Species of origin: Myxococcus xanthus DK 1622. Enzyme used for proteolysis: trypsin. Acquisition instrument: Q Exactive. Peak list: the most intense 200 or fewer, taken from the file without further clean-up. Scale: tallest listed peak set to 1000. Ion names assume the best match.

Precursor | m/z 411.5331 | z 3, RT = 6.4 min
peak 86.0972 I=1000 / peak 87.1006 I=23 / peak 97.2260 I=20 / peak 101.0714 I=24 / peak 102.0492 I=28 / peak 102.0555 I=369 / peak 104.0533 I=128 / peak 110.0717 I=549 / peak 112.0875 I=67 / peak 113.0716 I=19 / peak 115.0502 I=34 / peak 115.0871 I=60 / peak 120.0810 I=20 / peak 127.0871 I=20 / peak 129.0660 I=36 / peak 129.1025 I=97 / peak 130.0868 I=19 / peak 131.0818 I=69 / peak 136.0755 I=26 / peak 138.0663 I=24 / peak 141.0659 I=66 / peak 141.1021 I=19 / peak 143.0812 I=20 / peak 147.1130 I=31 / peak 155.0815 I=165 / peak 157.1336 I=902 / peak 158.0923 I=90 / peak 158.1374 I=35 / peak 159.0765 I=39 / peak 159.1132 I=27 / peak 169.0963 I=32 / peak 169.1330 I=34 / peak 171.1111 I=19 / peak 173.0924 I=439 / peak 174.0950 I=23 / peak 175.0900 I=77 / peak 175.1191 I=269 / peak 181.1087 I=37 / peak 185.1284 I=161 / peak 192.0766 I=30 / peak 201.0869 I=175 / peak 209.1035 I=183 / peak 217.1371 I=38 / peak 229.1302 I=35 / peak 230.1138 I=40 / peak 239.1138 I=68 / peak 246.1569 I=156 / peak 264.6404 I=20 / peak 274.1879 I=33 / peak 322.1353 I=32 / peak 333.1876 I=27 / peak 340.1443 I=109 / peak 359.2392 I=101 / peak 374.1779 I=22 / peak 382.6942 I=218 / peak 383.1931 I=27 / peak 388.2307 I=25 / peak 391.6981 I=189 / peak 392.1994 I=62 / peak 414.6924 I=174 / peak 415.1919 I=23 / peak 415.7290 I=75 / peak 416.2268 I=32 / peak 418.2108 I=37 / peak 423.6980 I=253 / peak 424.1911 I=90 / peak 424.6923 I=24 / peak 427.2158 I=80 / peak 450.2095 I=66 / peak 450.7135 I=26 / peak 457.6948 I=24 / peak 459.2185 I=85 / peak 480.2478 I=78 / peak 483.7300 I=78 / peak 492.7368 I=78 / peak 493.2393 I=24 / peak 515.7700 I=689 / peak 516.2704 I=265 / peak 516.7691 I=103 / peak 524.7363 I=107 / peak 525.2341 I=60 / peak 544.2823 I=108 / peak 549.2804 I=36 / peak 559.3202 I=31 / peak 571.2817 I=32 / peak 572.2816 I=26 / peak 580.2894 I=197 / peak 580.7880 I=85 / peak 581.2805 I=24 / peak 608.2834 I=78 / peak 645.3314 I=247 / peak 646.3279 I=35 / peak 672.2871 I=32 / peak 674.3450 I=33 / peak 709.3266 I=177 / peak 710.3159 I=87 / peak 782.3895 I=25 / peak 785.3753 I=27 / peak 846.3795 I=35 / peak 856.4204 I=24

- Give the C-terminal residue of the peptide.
  Residue: arginine (R).

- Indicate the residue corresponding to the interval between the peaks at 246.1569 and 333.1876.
  The distance between the peaks is 87.0307, which fits the residue mass of serine (S), 87.0320.

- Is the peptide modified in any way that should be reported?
  Yes, modified as follows: oxidation on M8.

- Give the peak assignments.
  imm. L/I 86.10, a2+ 157.13, imm. H 110.07, y1+ 175.12, y7++ 423.70, y6-CH4SO+ 645.33, y7-CH4SO++ 391.70, int. AH 209.10, y6+ 709.33, y7-H2O++ 414.69, b2+ 185.13, y2+ 246.16, imm. M 104.05, int. MAH 340.14, y5-CH4SO+ 544.28, y9++ 524.74, y1-NH3+ 158.09, y8++ 459.22, y8-CH4SO++ 427.22, y5+ 608.28, y9-CH4SO++ 492.74, int. SA-CO 131.08, int. HT 239.11, imm. R-NH3 112.09, y8-H2O++ 450.21, int. SA-H2O 141.07, y7-CH4SO++ isotope 392.20, y9++ isotope 525.23, int. TQ 230.11, int. SA 159.08, int. AH-CO 181.11, y10-CH4SO++ 549.28, y2-NH3+ 229.13, y7+ 846.38, a2+ isotope 158.14, y4-CH4SO+ 416.23, y3+ 333.19, y8-H2O++ isotope 450.71, y7-CH4SO+ 782.39, y10++ 581.28, y9-CH4SO++ isotope 493.24, imm. Q 101.07, imm. L/I isotope 87.10, y7-H2O++ isotope 415.19

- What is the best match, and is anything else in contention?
  #1 ALMAHTQM[Oxidation]SAR (confidence 0.99)

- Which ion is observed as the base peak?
  What appears at m/z 86.0972 is imm. L/I, namely the immonium ion of leucine or isoleucine.